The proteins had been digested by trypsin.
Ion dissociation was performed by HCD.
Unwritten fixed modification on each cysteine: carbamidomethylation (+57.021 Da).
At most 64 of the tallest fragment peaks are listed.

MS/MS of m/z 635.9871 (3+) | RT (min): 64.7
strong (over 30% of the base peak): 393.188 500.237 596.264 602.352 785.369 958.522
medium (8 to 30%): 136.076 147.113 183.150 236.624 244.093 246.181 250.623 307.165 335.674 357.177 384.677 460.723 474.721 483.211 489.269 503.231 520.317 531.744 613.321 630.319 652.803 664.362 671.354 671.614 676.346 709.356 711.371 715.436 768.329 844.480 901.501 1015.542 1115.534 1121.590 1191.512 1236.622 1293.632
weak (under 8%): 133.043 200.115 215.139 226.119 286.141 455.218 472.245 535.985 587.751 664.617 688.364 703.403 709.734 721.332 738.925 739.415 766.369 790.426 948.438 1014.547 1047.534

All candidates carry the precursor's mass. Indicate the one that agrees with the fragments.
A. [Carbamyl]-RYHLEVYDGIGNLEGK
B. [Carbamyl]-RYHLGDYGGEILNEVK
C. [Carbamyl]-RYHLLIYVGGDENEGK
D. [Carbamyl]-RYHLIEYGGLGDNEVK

B

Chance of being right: 0.99
Assigned peaks: b6(2+) (393.188); b3 (500.237); y9 (958.522); b10(2+) (596.264); y5 (602.352); b6 (785.369); Imm-Y (136.076); y8 (901.501); y6 (715.436); y10 (1121.590); y1 (147.113); y12 (1293.632); b11(2+) (652.803); b8(2+) (503.231); y4 (489.269); y2 (246.181); int(NE) (244.093); b5(2+) (335.674); b4 (613.321); b10 (1191.512); y7 (844.480); y4-NH3(2+) (236.624); b9(2+) (531.744); b3-NH3 (483.211); precursor-NH3(3+) (630.319); b6-NH3(2+) (384.677); b4(2+) (307.165); y11 (1236.622); int(LNE) (357.177); b12(2+) (709.356); b7(2+) (474.721); b3(2+) (250.623); b10-NH3(2+) (587.751); b7 (948.438); b1 (200.115); a3 (472.245); b13(2+) (766.369); int(LGD) (286.141)